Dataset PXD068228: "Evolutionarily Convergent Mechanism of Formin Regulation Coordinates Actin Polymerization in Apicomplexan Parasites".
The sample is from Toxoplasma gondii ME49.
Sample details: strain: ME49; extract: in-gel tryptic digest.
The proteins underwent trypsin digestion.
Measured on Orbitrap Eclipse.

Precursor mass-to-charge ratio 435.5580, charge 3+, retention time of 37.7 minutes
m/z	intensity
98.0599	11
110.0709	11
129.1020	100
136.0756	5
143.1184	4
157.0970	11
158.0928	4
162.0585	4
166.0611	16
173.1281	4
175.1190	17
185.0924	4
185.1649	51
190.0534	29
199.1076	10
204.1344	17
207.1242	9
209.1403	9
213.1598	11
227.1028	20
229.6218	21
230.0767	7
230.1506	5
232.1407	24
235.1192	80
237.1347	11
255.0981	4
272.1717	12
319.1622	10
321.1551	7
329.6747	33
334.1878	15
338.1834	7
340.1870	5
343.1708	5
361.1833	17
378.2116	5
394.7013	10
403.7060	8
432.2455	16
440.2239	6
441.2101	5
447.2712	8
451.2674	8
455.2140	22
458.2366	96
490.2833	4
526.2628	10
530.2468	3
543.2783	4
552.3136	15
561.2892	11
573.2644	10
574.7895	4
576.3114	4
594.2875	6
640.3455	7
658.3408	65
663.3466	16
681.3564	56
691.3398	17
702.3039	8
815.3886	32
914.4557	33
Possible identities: {"GVPHVLEDPEGR": "99%"}
PTMs: none
Chemical formula: C56H89N17O19
Error: +0.1 ppm
Share of listed intensity explained: 44%
From protein: Apicoplast-associated thioredoxin family protein Atrx1 (TGME49_312110, S8EUK3)
Residues: 633-644
Species: Toxoplasma gondii
Precursor neutral mass: 1303.652 Da
Order not fixed by the main ion series: G1-V2
Assignments:
H immonium: 110.0709
a2: 129.1020
b2: 157.0970
y1-NH3: 158.0928
y1: 175.1190
y4 2+: 229.6218
y2: 232.1407
VPH internal: 334.1878
y3-H2O: 343.1708
y3: 361.1833
y4-H2O: 440.2239
y4-NH3: 441.2101
PHVL internal: 447.2712
LEDP internal: 455.2140
y4: 458.2366
b5: 490.2833
y9 2+: 526.2628
y5: 573.2644
y10 2+: 574.7895
PHVLE internal: 576.3114
PHVLED internal: 691.3398
y6: 702.3039
y7: 815.3886
y8: 914.4557